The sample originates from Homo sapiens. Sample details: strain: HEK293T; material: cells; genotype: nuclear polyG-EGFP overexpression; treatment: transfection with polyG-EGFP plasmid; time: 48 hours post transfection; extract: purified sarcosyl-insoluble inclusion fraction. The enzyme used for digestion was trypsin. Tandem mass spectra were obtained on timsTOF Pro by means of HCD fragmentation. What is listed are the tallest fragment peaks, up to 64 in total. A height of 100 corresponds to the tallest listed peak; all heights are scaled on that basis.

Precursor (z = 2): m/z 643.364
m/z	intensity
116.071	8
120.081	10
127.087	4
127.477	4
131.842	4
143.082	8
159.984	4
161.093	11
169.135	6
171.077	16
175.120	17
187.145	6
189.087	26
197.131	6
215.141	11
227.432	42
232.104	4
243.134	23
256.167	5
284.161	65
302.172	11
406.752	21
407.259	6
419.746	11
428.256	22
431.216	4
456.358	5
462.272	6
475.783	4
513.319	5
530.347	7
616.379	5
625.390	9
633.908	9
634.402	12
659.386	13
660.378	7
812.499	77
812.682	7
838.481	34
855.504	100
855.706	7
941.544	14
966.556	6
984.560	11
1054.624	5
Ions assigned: 175.120: y1 +R | 530.347: y4 +K[+43.0058]AL | 659.386: y5 +E | 855.504: y7 +PV | 428.256: y7^2 | 984.560: y8 +E | 189.087: b2 +ST | 302.172: b3 +L | 431.216: b4 +E | 513.319: y4-17 | 838.481: y7-17 | 419.746: y7-17^2 | 171.077: b2-18 | 284.161: b3-18 | 161.093: a2 | 169.135: int(PV-28) | 187.145: int(TL-28) | 197.131: int(PV) | 215.141: int(TL) | 243.134: int(LE)
Candidates:
  STLEPVEK[+43.0058]ALR - probable
Mods: carbamylation on K8 | Calculated mass: 1284.7038 Da | Intensity explained: 58% | Bond coverage: 6 of 10 | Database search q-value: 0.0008 | Stretches of unproven order: S1-T2, P5-V6, K8-L10